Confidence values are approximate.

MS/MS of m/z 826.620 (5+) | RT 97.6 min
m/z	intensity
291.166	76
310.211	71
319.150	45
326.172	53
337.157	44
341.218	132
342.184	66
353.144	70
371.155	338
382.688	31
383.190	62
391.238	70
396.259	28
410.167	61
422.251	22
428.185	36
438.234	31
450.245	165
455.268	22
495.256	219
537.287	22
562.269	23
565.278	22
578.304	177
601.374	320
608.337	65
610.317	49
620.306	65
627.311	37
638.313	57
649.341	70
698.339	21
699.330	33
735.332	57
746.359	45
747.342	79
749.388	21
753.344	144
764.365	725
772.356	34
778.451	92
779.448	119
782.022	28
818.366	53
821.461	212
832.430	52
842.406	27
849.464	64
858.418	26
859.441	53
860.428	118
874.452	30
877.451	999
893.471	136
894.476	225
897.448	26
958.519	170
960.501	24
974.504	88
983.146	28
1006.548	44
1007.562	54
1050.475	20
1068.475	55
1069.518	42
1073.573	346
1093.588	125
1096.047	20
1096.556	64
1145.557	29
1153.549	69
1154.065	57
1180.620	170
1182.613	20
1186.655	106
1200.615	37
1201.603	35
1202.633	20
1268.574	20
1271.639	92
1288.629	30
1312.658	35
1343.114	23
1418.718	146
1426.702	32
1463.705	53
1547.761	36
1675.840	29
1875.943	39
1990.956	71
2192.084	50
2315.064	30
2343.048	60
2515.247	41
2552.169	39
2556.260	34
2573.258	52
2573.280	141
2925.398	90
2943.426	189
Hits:
1. HQAIQADIPVIPGTDGPIDSIDEAKEFANQHGYPLMIK (confidence 0.99)
Molecular formula: C184H286N48O58S; Theoretical neutral mass: 4128.0626 Da; Share of listed intensity explained: 63%; Backbone bonds with an ion: 23 of 37; From protein: Pyruvate carboxylase (pyc, A0A0B6AIT7); Position in protein: 128-165; Taxon: Priestia megaterium
Explained peaks:
int IPV	310.211
b3-H2O	319.150
int DIP	326.172
b3	337.157
int PLM	342.184
int PGTD	371.155
b7²⁺	382.688
int DGPI	383.190
y3	391.238
a4	422.251
b4	450.245
int PLMI	455.268
b10²⁺	537.287
b5	578.304
y5	601.374
b6	649.341
b7-H2O	746.359
b7-NH3	747.342
b7	764.365
y7	821.461
y23³⁺	858.418
b8-H2O	859.441
b8-NH3	860.428
b8	877.451
y8	958.519
b9	974.504
b10	1073.573
y19²⁺	1096.047
y20²⁺	1153.549
b11	1186.655
y10	1200.615
y21-NH3²⁺	1201.603
y11	1271.639
y12	1418.718
y27-NH3²⁺	1463.705
y13	1547.761
y14	1675.840
y16	1875.943
y17	1990.956
y23-NH3	2556.260
y23	2573.280
y27-H2O	2925.398
y27	2943.426

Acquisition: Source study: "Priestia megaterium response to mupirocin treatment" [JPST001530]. The material is from Priestia megaterium NBRC 15308 = ATCC 14581. Sample details: strain: NBRC 15308 (ATCC 14581). Cleaved with trypsin. MS instrument: Q Exactive.